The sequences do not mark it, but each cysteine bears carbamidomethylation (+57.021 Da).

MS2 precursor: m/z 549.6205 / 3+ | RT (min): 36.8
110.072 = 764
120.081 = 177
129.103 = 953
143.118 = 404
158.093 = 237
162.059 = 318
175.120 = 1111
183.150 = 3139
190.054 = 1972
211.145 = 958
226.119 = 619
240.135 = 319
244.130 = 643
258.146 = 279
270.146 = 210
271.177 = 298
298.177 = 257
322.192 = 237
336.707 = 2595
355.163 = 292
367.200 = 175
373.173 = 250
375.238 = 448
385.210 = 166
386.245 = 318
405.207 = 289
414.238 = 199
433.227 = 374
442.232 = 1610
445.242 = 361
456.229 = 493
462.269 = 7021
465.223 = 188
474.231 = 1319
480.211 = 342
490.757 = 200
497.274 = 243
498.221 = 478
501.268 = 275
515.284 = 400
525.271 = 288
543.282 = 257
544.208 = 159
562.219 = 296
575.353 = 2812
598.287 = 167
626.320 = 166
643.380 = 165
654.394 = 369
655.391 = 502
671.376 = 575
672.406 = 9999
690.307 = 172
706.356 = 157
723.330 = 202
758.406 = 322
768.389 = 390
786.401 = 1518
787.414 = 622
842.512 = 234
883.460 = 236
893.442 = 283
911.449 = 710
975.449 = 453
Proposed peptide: [+42.0106]-M[+15.9949]DKEKDGIPISSLR
Chance of being right: 0.99
Elemental formula: C69H119N19O25S
Calculated monoisotopic mass: 1645.8345 Da
Explained intensity: 71%
Protein: Cyclin-dependent kinase 10 (CDK10, Q15131)
Species: Homo sapiens
Neutral mass: 1645.840 Da
Residues the ladder does not order: D2-E4, K5-D6, G7-I8, S12-L13
Annotated peaks:
y1-NH3 158.093
a1 162.059
y1 175.120
int. IP-CO 183.150
b1 190.054
int. IP 211.145
int. KE-H2O 240.135
int. DK 244.130
int. KE 258.146
y2-NH3 271.177
int. PIS 298.177
y6 2+ 336.707
int. DKE-H2O 355.163
int. DKE 373.173
y3 375.238
int. PISS 385.210
int. KEK 386.245
int. KDGI 414.238
y4-NH3 445.242
y4 462.269
b4-CH4SO 498.221
int. DKEK 501.268
b4-H2O 544.208
b4 562.219
y5 575.353
b5-CH4SO 626.320
y6-H2O 654.394
y6 672.406
y8 842.512
b8-CH4SO 911.449
b8 975.449

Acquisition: Sample from Homo sapiens. For digestion, trypsin was used. The spectra were recorded with HCD fragmentation.